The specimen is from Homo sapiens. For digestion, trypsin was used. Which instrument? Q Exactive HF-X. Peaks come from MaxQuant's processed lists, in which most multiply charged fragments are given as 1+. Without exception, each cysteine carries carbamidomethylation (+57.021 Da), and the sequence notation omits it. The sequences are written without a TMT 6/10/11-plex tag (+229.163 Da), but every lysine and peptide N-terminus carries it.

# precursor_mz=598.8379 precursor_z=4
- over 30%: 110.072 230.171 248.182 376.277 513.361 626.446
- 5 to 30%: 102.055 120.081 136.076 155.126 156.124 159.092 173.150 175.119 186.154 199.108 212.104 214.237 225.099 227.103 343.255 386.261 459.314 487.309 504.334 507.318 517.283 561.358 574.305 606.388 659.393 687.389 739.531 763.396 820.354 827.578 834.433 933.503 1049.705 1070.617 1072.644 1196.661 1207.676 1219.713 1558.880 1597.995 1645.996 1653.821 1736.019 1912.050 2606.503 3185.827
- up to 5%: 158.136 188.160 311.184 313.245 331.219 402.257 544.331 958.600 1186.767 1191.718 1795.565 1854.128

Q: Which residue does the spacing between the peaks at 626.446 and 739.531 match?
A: The residue mass of leucine or isoleucine (L/I) is 113.084, which matches the gap of 113.085.

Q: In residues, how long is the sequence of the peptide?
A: Residue count: 17.

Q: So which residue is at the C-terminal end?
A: Lysine (K).

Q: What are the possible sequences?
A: LAVLLPGRHPCDCLGQK [near certain]

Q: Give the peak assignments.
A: 230.171 -> intact tag, 110.072 -> Imm-H, 513.361 -> b3, 376.277 -> y1, 626.446 -> b4, 561.358 -> y3, 1653.821 -> y12, 343.255 -> b1, 1558.880 -> b12, 487.309 -> y2-NH3, 504.334 -> y2, 1049.705 -> b8, 739.531 -> b5, 1186.767 -> b9, 311.184 -> int PGR, 544.331 -> y3-NH3

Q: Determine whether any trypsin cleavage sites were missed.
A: 1: after R8.

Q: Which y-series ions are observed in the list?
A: y1, y2, y3 and y12.

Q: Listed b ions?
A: b1, b3, b4, b5, b8, b9 and b12.

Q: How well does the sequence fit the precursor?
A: The m/z calculates to 598.8394, so the error is -2.5 ppm.